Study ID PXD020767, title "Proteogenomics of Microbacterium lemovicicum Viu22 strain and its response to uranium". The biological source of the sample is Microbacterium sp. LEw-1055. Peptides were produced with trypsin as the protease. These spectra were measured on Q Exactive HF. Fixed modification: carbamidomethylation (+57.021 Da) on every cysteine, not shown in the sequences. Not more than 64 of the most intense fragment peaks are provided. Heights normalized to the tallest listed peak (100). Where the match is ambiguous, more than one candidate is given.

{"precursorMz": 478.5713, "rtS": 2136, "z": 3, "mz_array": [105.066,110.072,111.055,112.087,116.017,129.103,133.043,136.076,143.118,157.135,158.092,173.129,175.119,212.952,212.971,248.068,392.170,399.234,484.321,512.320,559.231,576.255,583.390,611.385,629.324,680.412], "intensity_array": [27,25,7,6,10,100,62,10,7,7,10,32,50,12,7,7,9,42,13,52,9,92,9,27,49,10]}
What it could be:
1) RLEIVSCPSCGR: 0.99
PTMs: only the fixed ones; Formula: C57H100N20O19S2; Monoisotopic mass: 1432.6915 Da; Precursor error: +0.4 ppm; Explained intensity: 58%; Bond coverage: 6 of 11; Order not fixed by the main ion series: R1-E3, S6-C7, P8-S9, C10-G11
Annotated peaks:
112.09  Imm-R-NH3
133.04  Imm-C(cam)
158.09  y(1)-NH3
175.12  y(1)
248.07  SC internal
392.17  y(3)
399.23  b(3)
484.32  a(4)
512.32  b(4)
559.23  y(5)-NH3
576.26  y(5)
583.39  a(5)
611.39  b(5)
680.41  b(6)-H2O